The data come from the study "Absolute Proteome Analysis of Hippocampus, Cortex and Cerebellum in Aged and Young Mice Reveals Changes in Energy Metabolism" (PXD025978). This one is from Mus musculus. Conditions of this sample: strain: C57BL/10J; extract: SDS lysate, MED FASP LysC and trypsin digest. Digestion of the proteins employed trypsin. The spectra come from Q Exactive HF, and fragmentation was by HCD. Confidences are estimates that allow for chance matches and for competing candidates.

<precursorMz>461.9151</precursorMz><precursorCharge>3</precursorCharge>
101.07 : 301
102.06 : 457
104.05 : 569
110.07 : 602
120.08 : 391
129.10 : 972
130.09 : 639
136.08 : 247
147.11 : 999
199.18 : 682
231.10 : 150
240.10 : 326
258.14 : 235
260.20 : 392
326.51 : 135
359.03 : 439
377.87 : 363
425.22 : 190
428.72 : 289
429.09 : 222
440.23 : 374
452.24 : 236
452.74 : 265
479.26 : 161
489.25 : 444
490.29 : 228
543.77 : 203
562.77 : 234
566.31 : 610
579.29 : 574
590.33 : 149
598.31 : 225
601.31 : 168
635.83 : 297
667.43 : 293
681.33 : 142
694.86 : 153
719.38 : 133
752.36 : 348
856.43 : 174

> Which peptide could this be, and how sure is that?
ILATEHEALMQK
Confidence: 99%
Other candidates: n/a

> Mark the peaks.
{"imm(Q)": 101.07, "imm(E)": 102.06, "imm(M)": 104.05, "imm(H)": 110.07, "y1-18": 129.10, "y1-17": 130.09, "y1": 147.11, "a2": 199.18, "y2-17": 258.14, "y7^2": 428.72, "y9^2": 543.77, "y10^2": 579.29, "y5": 590.33, "y11^2": 635.83, "y6": 719.38, "y7": 856.43}

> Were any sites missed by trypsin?
Missed cleavages: none.

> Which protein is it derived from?
Ras-specific guanine nucleotide-releasing factor 1 (Rasgrf1, P27671), residues 132 to 143.

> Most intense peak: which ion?
The ion y1 accounts for m/z 147.11: the last residue (K), charge 1+.

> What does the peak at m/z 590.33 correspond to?
Peak m/z 590.33 -> y5: the last 5 residues (ALMQK), charge 1+.